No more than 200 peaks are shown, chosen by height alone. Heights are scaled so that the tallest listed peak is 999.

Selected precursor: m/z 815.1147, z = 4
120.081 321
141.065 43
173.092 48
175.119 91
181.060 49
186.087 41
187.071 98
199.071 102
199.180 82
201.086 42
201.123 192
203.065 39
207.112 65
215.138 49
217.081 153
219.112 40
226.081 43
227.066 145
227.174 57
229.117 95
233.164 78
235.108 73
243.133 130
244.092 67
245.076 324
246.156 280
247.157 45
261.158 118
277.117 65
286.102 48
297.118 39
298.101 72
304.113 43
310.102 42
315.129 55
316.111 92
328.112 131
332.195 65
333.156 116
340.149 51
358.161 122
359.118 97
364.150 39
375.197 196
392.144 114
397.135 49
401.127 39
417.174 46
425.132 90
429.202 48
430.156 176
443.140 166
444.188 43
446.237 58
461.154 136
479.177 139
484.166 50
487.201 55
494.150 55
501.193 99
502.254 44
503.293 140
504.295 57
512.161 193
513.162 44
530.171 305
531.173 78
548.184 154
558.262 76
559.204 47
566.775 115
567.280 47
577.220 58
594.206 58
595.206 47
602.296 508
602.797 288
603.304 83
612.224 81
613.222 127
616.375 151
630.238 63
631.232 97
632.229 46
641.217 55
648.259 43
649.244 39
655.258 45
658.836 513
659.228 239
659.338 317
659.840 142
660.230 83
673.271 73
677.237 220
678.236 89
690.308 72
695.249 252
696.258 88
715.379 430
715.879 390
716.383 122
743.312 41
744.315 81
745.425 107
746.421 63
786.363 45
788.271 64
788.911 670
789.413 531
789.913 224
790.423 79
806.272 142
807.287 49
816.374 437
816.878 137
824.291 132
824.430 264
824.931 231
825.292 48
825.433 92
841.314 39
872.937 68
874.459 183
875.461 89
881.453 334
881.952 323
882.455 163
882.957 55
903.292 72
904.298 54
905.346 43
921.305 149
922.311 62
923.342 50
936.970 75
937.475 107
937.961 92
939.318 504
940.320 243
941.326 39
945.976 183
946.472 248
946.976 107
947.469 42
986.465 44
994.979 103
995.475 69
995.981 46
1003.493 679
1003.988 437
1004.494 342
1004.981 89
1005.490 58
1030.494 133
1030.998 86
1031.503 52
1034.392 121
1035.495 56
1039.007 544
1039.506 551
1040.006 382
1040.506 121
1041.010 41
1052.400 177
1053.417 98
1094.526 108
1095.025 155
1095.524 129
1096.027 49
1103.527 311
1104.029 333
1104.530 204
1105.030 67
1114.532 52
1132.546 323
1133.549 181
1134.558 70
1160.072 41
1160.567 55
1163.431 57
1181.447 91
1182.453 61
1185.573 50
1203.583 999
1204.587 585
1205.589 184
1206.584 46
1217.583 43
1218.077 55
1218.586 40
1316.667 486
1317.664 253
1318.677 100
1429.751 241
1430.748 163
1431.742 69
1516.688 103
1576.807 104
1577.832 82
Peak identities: y1 +R 175.12, y2 +A 246.16, y3 +E 375.20, y4 +K 503.29, y5 +L 616.38, y6 +E 745.43, y7 +E 874.46, y8++ +E 502.25, y9 +E 1132.55, y9++ 566.78, y10 +A 1203.58, y10++ 602.30, y11 +I 1316.67, y11++ 658.84, y12 +L 1429.75, y12++ 715.38, y13 +F 1576.81, y13++ 788.91, y14++ +A 824.43, y15++ +N 881.45, y16++ +E 945.98, y18++ +AD 1039.01, y19++ +E 1103.53, y20++ +L 1160.07, y21++ +D 1217.58, b2 +ED 245.08, b4 +TD 461.15, b5 +S 548.18, b6 +F 695.25, b7 +E 824.29, b8 +D 939.32, b9 +L 1052.40, b10 +E 1181.45, y9-H2O 1114.53, y9-NH3++ 558.26, y10-H2O 1185.57, y15-NH3++ 872.94, y16-H2O++ 936.97, y17-NH3++ 994.98, y18-NH3++ 1030.49, y19-H2O++ 1094.53, b2-H2O 227.07, b3-H2O 328.11, b4-H2O 443.14, b5-H2O 530.17, b6-H2O 677.24, b8-H2O 921.31, b9-H2O 1034.39, b10-H2O 1163.43, a2 217.08, int(EA-CO) 173.09, int(NA) 186.09, int(AD) 187.07, int(LI-CO) 199.18, int(EA) 201.09, int(DL-CO) 201.12, int(DS) 203.07, int(SF-CO) 207.11, int(LE-CO) 215.14, int(AF) 219.11, int(EN-H2O) 226.08, int(LI) 227.17, int(DL) 229.12, int(FL-CO) 233.16, int(SF) 235.11, int(LE) 243.13, int(EN) 244.09, int(FL) 261.16, int(FE) 277.12, int(TDS-H2O) 286.10, int(ENA-H2O) 297.12, int(EAD-H2O) 298.10, int(TDS) 304.11, int(ENA) 315.13, int(EAD) 316.11, int(AFL) 332.20, int(NAF) 333.16, int(EDL-H2O) 340.15, int(EDL) 358.16, int(DEN) 359.12, int(SFE) 364.15, int(FED) 392.14, int(ADEN) 430.16, int(NAFL) 446.24, int(DSFE) 479.18, int(EDLE) 487.20, imm. F 120.08, y2 isotope 247.16, y4 isotope 504.30, b5-H2O isotope 531.17, y9++ isotope 567.28, y10++ isotope 602.80, y11++ isotope 659.34, y11++ 2nd isotope 659.84, b6-H2O isotope 678.24, b6 isotope 696.26, y12++ isotope 715.88, y12++ 2nd isotope 716.38, y13++ isotope 789.41, y13++ 2nd isotope 789.91, y14++ isotope 824.93, b7 isotope 825.29, y14++ 2nd isotope 825.43, y7 isotope 875.46, y15++ isotope 881.95, y15++ 2nd isotope 882.46, y15++ 3rd isotope 882.96, b8-H2O isotope 922.31, y16-H2O++ isotope 937.48, b8 isotope 940.32, b8 2nd isotope 941.33, y16++ isotope 946.47, y16++ 2nd isotope 946.98, y17-NH3++ isotope 995.48, y17-NH3++ 2nd isotope 995.98, y18-NH3++ isotope 1031.00, y18-NH3++ 2nd isotope 1031.50, y18++ isotope 1039.51, y18++ 2nd isotope 1040.01, y18++ 3rd isotope 1040.51, y19-H2O++ isotope 1095.03, y19-H2O++ 2nd isotope 1095.52, y19-H2O++ 3rd isotope 1096.03, y19++ isotope 1104.03, y19++ 2nd isotope 1104.53, y19++ 3rd isotope 1105.03, y9 isotope 1133.55, y9 2nd isotope 1134.56, y20++ isotope 1160.57, b10 isotope 1182.45, y10 isotope 1204.59, y10 2nd isotope 1205.59, y10 3rd isotope 1206.58, y21++ isotope 1218.08, y21++ 2nd isotope 1218.59, y11 isotope 1317.66, y11 2nd isotope 1318.68, y12 isotope 1430.75, y12 2nd isotope 1431.74
Possible identities:
* EDTDSFEDLEADENAFLIAEEEELKEAR (99%)
Modifications: none
Elemental formula: C138H209N33O58
Precursor mass error: -3.8 ppm
Matched intensity: 79%
Backbone bonds with an ion: 24 of 27
Source protein: FERM domain-containing protein 3 (FRMD3, A2A2Y4)
Position in protein: 478-505
Measured neutral mass: 3256.430 Da
Order taken from the database: E1-D2, T3-D4, A11-D12

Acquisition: The sample was taken from Homo sapiens. Protease: trypsin. Frag. method: HCD.